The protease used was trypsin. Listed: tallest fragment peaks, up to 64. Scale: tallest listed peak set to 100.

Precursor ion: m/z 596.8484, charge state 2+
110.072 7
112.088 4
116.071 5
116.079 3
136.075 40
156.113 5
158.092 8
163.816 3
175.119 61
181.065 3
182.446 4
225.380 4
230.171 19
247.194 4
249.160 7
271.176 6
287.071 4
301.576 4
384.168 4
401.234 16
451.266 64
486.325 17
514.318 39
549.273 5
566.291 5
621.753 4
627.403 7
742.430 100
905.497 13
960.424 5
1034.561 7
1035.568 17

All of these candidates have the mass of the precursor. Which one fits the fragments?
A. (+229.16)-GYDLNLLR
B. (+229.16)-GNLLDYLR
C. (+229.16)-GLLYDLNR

Option: B; peptide: (+229.16)-GNLLDYLR. Per candidate, the matched b and y ions number 2 for A, 8 for B and 1 for C.

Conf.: 99%
Identified fragments:
mz,ion
112.09,Imm-R-NH3
136.08,Imm-Y
158.09,y(1)-NH3
175.12,y(1)
230.17,intact tag
271.18,y(2)-NH3
401.23,b(2)
451.27,y(3)
486.33,a(3)
514.32,b(3)
566.29,y(4)
627.40,b(4)
742.43,b(5)
905.50,b(6)